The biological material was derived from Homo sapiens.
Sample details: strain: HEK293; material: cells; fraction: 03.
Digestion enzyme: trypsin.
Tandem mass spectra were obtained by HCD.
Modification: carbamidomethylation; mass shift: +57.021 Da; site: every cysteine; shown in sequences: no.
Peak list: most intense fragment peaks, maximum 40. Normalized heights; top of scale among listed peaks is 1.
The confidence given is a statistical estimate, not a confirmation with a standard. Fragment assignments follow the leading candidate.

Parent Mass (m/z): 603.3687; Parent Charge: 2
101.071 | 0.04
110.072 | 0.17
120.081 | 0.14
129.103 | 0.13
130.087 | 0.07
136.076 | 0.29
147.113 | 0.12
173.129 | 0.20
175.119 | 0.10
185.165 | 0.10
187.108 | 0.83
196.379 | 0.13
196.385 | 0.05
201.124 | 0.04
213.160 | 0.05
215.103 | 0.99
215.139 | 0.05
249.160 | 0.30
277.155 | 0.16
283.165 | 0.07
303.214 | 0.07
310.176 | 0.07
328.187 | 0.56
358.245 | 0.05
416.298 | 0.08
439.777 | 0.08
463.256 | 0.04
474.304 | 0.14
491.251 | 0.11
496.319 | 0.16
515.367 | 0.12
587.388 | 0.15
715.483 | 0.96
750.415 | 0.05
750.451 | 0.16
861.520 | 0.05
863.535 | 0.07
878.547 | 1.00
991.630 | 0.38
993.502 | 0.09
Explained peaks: 147.113 [y1], 303.214 [y2], 416.298 [y3], 515.367 [y4], 715.483 [y6], 358.245 [y6++], 878.547 [y7], 439.777 [y7++], 991.630 [y8], 496.319 [y8++], 215.103 [b2], 328.187 [b3], 491.251 [b4], 129.103 [y1-H2O], 130.087 [y1-NH3], 861.520 [y7-NH3], 310.176 [b3-H2O], 187.108 [a2], 463.256 [a4], 173.129 [internal LS-CO], 185.165 [internal VL-CO], 201.124 [internal LS], 213.160 [internal VL], 249.160 [internal LY-CO], 277.155 [internal LY], 136.076 [immonium Y]
Ranking:
* DVLYLSVIRK - confident, 99%
Mods: none | Chemical formula: C56H96N14O15 | Monoisotopic mass: 1204.7180 Da | Bond coverage: 7 of 9 | Protein match: Ceramide transfer protein (CERT1, Q9Y5P4) | Protein positions: 505-514 | Taxon: Homo sapiens | Order taken from the database: D1-V2, L5-S6